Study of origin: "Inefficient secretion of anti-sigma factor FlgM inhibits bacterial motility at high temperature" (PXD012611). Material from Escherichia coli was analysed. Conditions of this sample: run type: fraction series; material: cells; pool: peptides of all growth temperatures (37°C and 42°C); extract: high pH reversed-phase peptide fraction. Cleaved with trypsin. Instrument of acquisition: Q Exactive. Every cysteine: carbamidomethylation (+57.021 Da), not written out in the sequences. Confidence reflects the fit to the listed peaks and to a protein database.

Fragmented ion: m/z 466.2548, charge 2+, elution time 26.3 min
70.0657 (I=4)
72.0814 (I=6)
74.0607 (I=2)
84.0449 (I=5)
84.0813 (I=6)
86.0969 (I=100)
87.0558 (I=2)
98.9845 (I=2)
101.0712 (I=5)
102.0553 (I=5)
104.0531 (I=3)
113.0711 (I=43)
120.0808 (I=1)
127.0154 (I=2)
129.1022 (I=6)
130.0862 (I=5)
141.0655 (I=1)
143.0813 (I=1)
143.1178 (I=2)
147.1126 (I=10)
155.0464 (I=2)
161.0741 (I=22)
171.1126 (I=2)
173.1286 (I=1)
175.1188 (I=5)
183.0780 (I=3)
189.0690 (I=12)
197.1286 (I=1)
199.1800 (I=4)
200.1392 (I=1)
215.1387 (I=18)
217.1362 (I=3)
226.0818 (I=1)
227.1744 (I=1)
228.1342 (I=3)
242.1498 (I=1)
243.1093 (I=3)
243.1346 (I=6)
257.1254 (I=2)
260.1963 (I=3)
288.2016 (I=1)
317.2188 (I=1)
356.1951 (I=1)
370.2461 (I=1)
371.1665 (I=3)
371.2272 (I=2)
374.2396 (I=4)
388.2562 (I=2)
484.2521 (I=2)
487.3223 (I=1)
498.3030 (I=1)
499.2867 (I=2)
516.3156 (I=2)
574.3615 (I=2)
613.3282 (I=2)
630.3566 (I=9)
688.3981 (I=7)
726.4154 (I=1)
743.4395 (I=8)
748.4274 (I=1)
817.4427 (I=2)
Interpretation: GMLNQQLK
ID confidence: 0.99
Other candidates: none in contention
Formula: C39H70N12O12S
Calculated mass: 930.4957 Da
Error: -0.7 ppm
Explained intensity: 62%
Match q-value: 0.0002
Protein: Uncharacterized protein YhhA (yhhA, P0ADX7)
Position in protein: 52-59
Order not shown by the fragments: G1-M2
Explained peaks: imm. Q-NH3 = 84.0449, imm. K-NH3 = 84.0813, imm. L/I = 86.0969, imm. N = 87.0558, imm. Q = 101.0712, imm. M = 104.0531, y1-H2O+ = 129.1022, y1-NH3+ = 130.0862, y1+ = 147.1126, a2+ = 161.0741, b2+ = 189.0690, internal-LN-CO = 200.1392, internal-LN = 228.1342, internal-QL = 242.1498, internal-NQ = 243.1093, internal-QQ = 257.1254, y2+ = 260.1963, internal-LNQ = 356.1951, y3-H2O+ = 370.2461, internal-NQQ = 371.1665, y3-NH3+ = 371.2272, y3+ = 388.2562, internal-LNQQ = 484.2521, y4-H2O+ = 498.3030, y4-NH3+ = 499.2867, y4+ = 516.3156, y5-NH3+ = 613.3282, y5+ = 630.3566, y6-NH3+ = 726.4154, y6+ = 743.4395
Further peaks fit a co-eluting peptide: LENSLGGIK, charge 2, m/z 465.77; its peaks: b2+ = 243.1346, y3+ = 317.2188, y4+ = 374.2396, y5+ = 487.3223, y7+ = 688.3981, y8+ = 817.4427